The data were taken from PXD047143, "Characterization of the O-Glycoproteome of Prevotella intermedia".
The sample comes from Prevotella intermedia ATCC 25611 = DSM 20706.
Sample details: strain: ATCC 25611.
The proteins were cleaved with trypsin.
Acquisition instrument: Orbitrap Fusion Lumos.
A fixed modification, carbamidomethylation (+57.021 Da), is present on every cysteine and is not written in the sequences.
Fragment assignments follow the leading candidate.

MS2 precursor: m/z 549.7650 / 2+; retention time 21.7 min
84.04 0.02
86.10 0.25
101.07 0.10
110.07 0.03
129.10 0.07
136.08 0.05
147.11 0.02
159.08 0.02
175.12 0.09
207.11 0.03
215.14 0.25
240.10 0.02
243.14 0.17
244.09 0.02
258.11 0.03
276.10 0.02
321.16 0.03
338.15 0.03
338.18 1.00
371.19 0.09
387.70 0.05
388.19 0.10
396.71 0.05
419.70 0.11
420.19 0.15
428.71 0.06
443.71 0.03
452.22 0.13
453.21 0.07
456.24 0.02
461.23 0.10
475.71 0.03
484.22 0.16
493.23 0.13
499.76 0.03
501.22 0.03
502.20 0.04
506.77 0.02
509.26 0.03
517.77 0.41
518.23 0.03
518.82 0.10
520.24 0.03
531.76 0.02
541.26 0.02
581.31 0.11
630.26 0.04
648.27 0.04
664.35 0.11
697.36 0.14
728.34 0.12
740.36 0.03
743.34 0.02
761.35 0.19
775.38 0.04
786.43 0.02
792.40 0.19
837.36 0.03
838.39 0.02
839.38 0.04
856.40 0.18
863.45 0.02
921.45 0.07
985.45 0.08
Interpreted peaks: [(175.12, "y1 +R"), (338.18, "y2 +Y"), (453.21, "y3 +D"), (581.31, "y4 +K"), (728.34, "y5 +M(ox)"), (856.40, "y6 +Q"), (428.71, "y6^2+"), (985.45, "y7 +E"), (493.23, "y7^2+"), (243.14, "b2 +IE"), (371.19, "b3 +Q"), (518.23, "b4 +M(ox)"), (761.35, "b6 +KD"), (321.16, "y2-17"), (664.35, "y5-64"), (792.40, "y6-64"), (838.39, "y6-18"), (839.38, "y6-17"), (396.71, "y6-64^2+"), (419.70, "y6-18^2+"), (420.19, "y6-17^2+"), (921.45, "y7-64"), (461.23, "y7-64^2+"), (484.22, "y7-18^2+"), (697.36, "b6-64"), (743.34, "b6-18"), (215.14, "a2"), (517.77, "precursor-64^2+"), (541.26, "precursor-17^2+"), (240.10, "internal-EQ-18"), (258.11, "internal-EQ"), (276.10, "internal-QM(ox)"), (84.04, "E-18 immonium"), (86.10, "L/I immonium"), (101.07, "Q immonium"), (136.08, "Y immonium")]
Suggested sequence: IEQM(ox)KDYR
Conf.: secure
Bond coverage: 7 of 7; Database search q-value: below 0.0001; Precursor neutral mass: 1097.515 Da; Residues the ladder does not order: none